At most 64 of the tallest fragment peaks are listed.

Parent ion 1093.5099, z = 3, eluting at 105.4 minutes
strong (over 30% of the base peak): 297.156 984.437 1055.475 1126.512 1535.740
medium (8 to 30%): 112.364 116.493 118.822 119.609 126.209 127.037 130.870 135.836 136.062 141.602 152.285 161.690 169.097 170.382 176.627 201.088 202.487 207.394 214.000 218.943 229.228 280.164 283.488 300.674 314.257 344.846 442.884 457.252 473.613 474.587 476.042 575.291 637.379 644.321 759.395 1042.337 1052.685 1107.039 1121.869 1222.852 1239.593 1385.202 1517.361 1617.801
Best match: VAAS(+79.97)PRPGAEEQAEAQAPAQLAAPEDADAGGPR [toss-up, 60%]
Annotated peaks:
- 297.156: QAP internal
- 457.252: y5
- 984.437: y10
- 1055.475: y11
- 1126.512: y12
- 1239.593: y13
- 1535.740: y16

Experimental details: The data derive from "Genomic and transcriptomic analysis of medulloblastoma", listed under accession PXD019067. Species sampled: Mus musculus. The sample: material: cerebellar neural progenitor cells (primary culture); extract: phosphopeptides. Digestion was done with trypsin. MS used: LTQ Orbitrap Elite.